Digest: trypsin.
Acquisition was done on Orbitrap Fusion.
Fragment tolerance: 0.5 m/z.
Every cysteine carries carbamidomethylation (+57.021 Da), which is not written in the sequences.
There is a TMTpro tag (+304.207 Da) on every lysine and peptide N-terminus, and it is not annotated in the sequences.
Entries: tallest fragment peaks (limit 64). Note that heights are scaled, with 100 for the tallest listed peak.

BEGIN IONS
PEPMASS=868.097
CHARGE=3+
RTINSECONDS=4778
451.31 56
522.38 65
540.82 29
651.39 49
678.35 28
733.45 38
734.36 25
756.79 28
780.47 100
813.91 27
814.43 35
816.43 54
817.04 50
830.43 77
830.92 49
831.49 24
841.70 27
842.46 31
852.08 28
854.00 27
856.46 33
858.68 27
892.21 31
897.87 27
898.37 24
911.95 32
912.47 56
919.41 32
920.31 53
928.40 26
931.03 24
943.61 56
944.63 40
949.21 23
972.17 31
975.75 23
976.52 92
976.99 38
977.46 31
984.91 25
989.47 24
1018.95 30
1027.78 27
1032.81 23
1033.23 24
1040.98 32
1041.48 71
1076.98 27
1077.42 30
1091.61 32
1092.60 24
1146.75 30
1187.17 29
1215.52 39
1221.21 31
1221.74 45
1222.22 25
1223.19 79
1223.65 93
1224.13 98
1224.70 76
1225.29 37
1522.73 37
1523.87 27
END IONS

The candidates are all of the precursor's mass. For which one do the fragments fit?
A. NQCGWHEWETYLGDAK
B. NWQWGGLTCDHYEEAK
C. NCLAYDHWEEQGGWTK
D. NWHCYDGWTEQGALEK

Answer: B
Matched b and y ions: 8 for A, 20 for B, 6 for C and 6 for D.

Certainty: 99%
Fragment annotation: 451.31 (y1), 522.38 (y2), 651.39 (y3), 780.47 (y4), 943.61 (y5), 540.82 (y6^2), 678.35 (y8^2), 813.91 (y11^2), 842.46 (y12^2), 733.45 (b3), 919.41 (b4), 1146.75 (b7), 1522.73 (b10), 830.43 (b11^2), 911.95 (b12^2), 1040.98 (b14^2), 1076.98 (b15^2), 976.52 (b5 or b13^2), 944.63 (y5 13C), 1523.87 (b10 13C)